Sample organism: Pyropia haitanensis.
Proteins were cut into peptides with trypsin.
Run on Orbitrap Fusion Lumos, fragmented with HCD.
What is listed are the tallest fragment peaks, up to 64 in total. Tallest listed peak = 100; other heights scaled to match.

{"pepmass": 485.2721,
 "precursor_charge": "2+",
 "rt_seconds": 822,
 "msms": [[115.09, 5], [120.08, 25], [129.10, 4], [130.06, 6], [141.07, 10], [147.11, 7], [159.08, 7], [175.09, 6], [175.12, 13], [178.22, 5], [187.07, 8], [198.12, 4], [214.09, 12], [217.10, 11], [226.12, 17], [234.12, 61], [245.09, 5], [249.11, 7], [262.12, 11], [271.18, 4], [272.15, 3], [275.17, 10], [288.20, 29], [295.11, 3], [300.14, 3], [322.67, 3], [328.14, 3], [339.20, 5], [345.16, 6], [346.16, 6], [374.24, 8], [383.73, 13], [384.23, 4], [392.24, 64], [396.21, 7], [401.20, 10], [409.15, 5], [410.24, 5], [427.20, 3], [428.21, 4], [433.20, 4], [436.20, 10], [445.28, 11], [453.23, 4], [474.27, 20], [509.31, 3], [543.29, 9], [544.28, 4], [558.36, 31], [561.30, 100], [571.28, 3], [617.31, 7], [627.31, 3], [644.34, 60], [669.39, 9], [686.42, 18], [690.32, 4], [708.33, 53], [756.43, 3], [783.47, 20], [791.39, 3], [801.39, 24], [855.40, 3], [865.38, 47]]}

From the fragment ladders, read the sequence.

The uncharged mass of the precursor at m/z 485.2721 (2+) is 968.530 Da.

Stepping through the y ions from the C-terminus, beginning from water plus a proton (19.018):
y1 147.11: +128.09 = K
y(n) 275.17: +128.06 = tentatively Q, or A + G, order unknown
y(n) 374.24: +99.07 = V
y(n) 445.28: +71.04 = A
y(n) 558.36: +113.08 = L/I
y(n) 686.42: +128.06 = Q
y(n) 783.47: +97.05 = P
Whole peptide (MH+) minus the last y ion: 186.07 = tentatively W, or A + D, or E + G, order unknown

From these steps alone: {186.07}PQLAV{128.06}K. Each L may be isoleucine.

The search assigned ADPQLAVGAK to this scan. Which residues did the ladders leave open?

186.07 = AD (calculated 186.064)
128.06 = GA (calculated 128.059)
Total: 968.529 Da calculated, 968.530 Da from the precursor.

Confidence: high
Peak labels:
y1: 147.11
y3: 275.17
y4: 374.24
y5: 445.28
y6: 558.36
y7: 686.42
y8: 783.47
y8++: 392.24
b2: 187.07
y1-H2O: 129.10
y7-NH3: 669.39
y8-NH3++: 383.73
a2: 159.08
PQL internal: 339.20
PQLA internal: 410.24
PQLAV internal: 509.31